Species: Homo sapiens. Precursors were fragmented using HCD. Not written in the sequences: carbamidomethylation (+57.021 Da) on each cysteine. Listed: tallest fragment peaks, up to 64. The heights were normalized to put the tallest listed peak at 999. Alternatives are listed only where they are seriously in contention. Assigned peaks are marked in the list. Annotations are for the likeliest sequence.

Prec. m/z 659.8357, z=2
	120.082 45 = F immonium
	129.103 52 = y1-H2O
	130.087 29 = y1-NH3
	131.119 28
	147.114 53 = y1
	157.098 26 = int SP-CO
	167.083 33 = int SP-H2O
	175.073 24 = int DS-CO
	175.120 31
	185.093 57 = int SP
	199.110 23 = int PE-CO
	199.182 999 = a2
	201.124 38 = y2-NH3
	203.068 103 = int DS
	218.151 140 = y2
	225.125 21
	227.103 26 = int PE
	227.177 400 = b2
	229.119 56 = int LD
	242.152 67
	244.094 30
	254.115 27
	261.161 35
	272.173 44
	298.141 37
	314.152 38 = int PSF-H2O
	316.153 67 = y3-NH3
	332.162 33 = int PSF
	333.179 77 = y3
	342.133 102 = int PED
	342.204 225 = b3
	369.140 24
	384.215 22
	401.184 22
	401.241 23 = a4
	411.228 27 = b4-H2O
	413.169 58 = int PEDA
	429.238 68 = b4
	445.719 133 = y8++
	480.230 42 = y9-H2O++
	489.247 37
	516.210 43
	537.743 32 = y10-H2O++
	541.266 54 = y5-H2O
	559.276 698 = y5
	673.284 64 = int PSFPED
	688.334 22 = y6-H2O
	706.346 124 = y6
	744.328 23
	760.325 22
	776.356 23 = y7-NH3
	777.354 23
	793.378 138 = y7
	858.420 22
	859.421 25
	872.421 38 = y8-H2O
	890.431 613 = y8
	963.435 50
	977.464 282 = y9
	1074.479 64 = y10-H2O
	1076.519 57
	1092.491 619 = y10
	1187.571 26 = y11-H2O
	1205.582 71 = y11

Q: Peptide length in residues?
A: The peptide is 12 residues long.

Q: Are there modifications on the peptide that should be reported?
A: Negative.

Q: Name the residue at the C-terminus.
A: Lysine, symbol K.

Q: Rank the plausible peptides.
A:
* LLDSPSFPEDAK (99%)

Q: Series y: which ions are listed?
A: y1, y2, y3, y5, y6, y7, y8, y9, y10 and y11.

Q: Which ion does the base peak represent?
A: m/z 199.182 is a2: the first 2 residues (LL), charge 1+, minus CO.

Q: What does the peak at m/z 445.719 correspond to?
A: Assignment for m/z 445.719: y8++, i.e. the last 8 residues (PSFPEDAK), charge 2+.

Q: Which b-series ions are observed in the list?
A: b2, b3 and b4.